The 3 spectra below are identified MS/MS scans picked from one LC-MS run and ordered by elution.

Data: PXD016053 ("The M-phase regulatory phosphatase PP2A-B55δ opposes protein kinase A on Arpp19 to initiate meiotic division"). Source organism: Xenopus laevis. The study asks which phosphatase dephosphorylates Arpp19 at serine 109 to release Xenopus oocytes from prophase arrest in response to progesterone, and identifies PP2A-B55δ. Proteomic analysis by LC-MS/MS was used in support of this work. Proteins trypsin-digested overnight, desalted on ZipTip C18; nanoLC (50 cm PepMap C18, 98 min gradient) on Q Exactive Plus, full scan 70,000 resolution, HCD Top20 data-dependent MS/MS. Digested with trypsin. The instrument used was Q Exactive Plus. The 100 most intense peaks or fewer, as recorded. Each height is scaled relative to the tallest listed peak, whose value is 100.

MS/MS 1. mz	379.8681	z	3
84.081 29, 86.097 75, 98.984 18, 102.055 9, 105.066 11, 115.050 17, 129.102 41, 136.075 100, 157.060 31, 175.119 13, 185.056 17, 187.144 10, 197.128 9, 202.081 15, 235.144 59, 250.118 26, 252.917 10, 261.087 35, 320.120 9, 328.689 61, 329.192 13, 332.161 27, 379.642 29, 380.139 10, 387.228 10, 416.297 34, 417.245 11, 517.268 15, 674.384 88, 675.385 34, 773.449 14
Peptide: SNYVEELRK [almost certain]
Modifications: none; Mass error: -0.1 ppm; Intensity explained: 63%; Bonds covered: 4 of 8; Residues the ladder does not order: S1-N2, L7-K9
Fragment matches: imm. K-NH3 84.08, imm. L/I 86.10, imm. E 102.06, y1-H2O 129.10, imm. Y 136.08, b2-NH3 185.06, b2 202.08, y5-H2O^2+ 328.69, y5-H2O^2+ M+1 329.19, y6^2+ 387.23, y3 416.30, y8-NH3^2+ 517.27, y5 674.38, y5 M+1 675.39, y6 773.45

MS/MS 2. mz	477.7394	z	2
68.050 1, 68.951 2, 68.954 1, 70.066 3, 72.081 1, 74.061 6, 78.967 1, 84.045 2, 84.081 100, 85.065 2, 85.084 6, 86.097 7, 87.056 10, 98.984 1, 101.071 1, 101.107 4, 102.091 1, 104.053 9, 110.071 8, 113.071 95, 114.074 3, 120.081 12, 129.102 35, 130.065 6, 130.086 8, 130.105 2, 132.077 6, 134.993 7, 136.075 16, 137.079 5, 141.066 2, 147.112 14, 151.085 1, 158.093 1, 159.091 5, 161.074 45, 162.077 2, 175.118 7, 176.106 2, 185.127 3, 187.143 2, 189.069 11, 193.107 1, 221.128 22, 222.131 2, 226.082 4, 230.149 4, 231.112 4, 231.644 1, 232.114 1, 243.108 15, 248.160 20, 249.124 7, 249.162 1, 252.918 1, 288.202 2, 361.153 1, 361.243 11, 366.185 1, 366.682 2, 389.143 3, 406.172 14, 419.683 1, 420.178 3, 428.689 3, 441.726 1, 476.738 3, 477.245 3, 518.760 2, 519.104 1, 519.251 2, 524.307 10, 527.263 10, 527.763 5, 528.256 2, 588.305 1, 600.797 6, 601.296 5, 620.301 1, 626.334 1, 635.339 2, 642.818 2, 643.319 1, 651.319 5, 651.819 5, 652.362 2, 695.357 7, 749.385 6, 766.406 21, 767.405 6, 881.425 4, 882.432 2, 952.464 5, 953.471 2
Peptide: GMNQYLTK [almost certain]
Modifications: none; Mass error: +0.2 ppm; Intensity explained: 54%; Bonds covered: 6 of 7; Residues the ladder does not order: G1-M2
Fragment matches: imm. T 74.06, imm. Q-NH3 84.05, imm. K-NH3 84.08, imm. K-NH3 M+1 85.08, imm. L/I 86.10, imm. N 87.06, imm. Q 101.07, imm. K 101.11, imm. M 104.05, y1-H2O 129.10, y1-NH3 130.09, y1-H2O M+1 130.11, imm. Y 136.08, imm. Y M+1 137.08, y1 147.11, a2 161.07, a2 M+1 162.08, b2 189.07, y2-H2O 230.15, y2 248.16, y2 M+1 249.16, y3 361.24, int NQY 406.17, int NQYL 519.25, y4 524.31, y5-NH3 635.34, y5 652.36, y6-NH3 749.39, y6 766.41, y6 M+1 767.41

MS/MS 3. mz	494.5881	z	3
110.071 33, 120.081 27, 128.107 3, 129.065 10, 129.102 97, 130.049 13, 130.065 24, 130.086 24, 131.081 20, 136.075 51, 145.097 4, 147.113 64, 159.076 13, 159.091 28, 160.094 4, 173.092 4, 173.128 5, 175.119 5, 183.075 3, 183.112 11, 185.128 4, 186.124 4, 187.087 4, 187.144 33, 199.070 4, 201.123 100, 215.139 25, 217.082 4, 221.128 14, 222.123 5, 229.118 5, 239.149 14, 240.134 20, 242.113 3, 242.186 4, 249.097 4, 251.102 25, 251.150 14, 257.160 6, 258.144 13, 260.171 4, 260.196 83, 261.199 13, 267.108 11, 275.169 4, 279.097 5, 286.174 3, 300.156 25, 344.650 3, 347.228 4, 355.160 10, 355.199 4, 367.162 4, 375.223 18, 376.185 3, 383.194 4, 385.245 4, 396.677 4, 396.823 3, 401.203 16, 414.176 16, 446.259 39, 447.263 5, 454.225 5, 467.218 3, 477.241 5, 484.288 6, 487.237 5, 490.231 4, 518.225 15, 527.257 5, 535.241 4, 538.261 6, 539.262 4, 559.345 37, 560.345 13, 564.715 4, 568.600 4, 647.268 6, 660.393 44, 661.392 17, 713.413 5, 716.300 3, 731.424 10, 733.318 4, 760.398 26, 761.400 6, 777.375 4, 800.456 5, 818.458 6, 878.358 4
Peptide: QKDYESATLADIK [almost certain]
Modifications: none; Mass error: +1.0 ppm; Intensity explained: 72%; Bonds covered: 9 of 12; Residues the ladder does not order: Q1-K2, D3-E5
Fragment matches: b2-H2O^2+ 120.08, y1-H2O 129.10, y1-NH3 130.09, int SA-CO 131.08, imm. Y 136.08, int AT-CO 145.10, y1 147.11, int SA 159.08, int AT 173.09, int LA 185.13, int TL-CO 187.14, int ES-H2O 199.07, int DI-CO 201.12, int TL 215.14, int ES 217.08, int DI 229.12, b2-H2O 239.15, b2-NH3 240.13, y2-H2O 242.19, int DY-CO 251.10, b2 257.16, y2 260.20, y2 M+1 261.20, int DY 279.10, int ATL 286.17, int LAD 300.16, b3-NH3 355.16, b6-H2O^2+ 367.16, y3 375.22, int TLAD 401.20, y4 446.26, y4 M+1 447.26, b4-NH3 518.23, y5 559.35, y5 M+1 560.35, b5-NH3 647.27, y6 660.39, y6 M+1 661.39, y7-H2O 713.41, y7 731.42, b6-H2O 733.32, y8-H2O 800.46, y8 818.46